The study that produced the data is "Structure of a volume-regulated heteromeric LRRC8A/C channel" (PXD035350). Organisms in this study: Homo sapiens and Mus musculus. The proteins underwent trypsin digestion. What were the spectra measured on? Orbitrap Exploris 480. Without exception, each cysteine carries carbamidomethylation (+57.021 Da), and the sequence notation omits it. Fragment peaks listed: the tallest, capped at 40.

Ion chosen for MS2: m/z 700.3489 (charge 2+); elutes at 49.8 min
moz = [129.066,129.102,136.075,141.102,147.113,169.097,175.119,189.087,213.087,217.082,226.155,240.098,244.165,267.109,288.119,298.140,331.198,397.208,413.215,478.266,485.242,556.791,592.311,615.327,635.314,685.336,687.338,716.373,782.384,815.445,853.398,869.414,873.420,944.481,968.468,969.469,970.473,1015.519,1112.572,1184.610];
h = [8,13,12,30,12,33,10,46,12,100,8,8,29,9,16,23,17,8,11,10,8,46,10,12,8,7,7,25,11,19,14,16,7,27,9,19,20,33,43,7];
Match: SEAPAEVTHFSPK
Chance of being right: 99%
Mods: none
Calculated mass: 1398.6779 Da
Mass error: +3.8 ppm
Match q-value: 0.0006
Source protein: Tetratricopeptide repeat protein 33 (TTC33, Q6PID6)
Taxon: Homo sapiens
Measured neutral mass: 1398.683 Da
Residues the ladder does not order: S1-E2
Fragment matches:
* 129.102 = y1-H2O
* 141.102 = internal-AP-CO
* 147.113 = y1
* 169.097 = internal-AP
* 189.087 = a2
* 217.082 = b2
* 226.155 = y2-H2O
* 244.165 = y2
* 288.119 = b3
* 298.140 = internal-EAP
* 331.198 = y3
* 397.208 = internal-PAEV
* 478.266 = y4
* 556.791 = y10^2
* 592.311 = y11^2
* 615.327 = y5
* 635.314 = internal-PAEVTH
* 716.373 = y6
* 815.445 = y7
* 944.481 = y8
* 1015.519 = y9
* 1112.572 = y10